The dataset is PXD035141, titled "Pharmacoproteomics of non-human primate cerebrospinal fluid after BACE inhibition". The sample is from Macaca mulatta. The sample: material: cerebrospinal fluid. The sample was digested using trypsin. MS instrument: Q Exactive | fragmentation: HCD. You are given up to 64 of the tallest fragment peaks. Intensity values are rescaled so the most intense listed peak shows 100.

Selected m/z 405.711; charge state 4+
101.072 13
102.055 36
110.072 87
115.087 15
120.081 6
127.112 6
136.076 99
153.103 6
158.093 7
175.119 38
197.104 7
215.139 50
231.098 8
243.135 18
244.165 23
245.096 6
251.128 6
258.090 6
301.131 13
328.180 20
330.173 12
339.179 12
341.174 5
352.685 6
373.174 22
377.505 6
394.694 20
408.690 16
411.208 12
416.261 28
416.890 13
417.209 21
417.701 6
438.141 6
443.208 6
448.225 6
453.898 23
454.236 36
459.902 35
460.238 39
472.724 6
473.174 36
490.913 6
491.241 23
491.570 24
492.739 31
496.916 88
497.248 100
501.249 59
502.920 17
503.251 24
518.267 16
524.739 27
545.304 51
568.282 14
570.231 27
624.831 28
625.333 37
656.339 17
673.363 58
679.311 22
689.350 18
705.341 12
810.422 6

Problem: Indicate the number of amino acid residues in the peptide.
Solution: The peptide is 13 residues long.

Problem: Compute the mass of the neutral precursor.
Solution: 1618.815 Da, calculated as (m/z − 1.00728) × 4.

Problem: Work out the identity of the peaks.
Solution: {"immonium Q": 101.07, "immonium E": 102.06, "immonium H": 110.07, "y1-NH3+": 158.09, "y1+": 175.12, "a2+": 215.14, "b2+": 243.14, "y5-H2O++": 328.18, "y3+": 416.26, "y10+++": 416.89, "y11+++": 459.90, "y11+++ iso1": 460.24, "y12+++": 502.92, "y12+++ iso1": 503.25, "y8++": 518.27, "y4+": 545.30, "y10++": 624.83, "y10++ iso1": 625.33, "y5-NH3+": 656.34, "y5+": 673.36, "y11++": 689.35}

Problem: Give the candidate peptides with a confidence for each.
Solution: LEEGRPQHQEQLR
Certainty: 0.99

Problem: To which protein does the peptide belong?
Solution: Golgi integral membrane protein 4 (GOLIM4, H9H468), residues 476 to 488; the same sequence is also encoded elsewhere (other genes: 1).

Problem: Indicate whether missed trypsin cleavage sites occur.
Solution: The peptide contains none.

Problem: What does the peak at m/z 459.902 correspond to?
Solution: The peak at m/z 459.902 comes from y11+++, that is, the last 11 residues (EGRPQHQEQLR), charge 3+.